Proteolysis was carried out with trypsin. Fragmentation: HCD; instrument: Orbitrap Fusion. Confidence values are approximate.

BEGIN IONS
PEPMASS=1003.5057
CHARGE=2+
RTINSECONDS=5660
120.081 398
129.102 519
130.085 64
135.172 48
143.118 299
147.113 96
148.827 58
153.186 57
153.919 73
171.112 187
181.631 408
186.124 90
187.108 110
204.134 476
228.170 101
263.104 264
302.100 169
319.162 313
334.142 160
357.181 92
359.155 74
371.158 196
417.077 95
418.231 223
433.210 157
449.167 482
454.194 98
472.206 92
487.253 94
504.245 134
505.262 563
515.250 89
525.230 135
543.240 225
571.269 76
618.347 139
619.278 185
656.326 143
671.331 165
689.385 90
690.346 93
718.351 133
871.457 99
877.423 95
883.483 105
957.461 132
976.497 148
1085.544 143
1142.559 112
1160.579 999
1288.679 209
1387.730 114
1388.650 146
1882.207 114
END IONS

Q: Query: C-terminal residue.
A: Lysine (K)

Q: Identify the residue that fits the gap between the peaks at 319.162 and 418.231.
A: Difference 99.069, in line with valine (V) (residue mass 99.068).

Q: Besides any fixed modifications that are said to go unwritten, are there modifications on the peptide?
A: No, nothing to report.

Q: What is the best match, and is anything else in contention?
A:
1. GIFDADVKPSGETAISVDGK: 99%

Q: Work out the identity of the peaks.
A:
120.081,imm. F
129.102,y1-H2O
130.085,y1-NH3
143.118,a2
147.113,y1
171.112,b2
186.124,y2-H2O
187.108,y2-NH3
204.134,y2
228.170,VK internal
263.104,FD internal
302.100,DAD internal
319.162,y3
334.142,FDA internal
359.155,GETA internal
371.158,PSGE internal
418.231,y4
433.210,b4
449.167,FDAD internal
472.206,PSGET internal
487.253,y5-H2O
504.245,b5
505.262,y5
543.240,PSGETA internal
618.347,y6
619.278,b6
689.385,y7
690.346,a7
718.351,b7
976.497,y10
1142.559,y12-H2O
1160.579,y12
1288.679,y13
1387.730,y14
1388.650,b14

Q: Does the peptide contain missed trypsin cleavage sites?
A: There are none.

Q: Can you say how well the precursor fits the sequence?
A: The theoretical m/z is 1003.5075, which gives an error of -1.8 ppm.

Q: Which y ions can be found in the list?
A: y1, y2, y3, y4, y5, y6, y7, y10, y12, y13 and y14.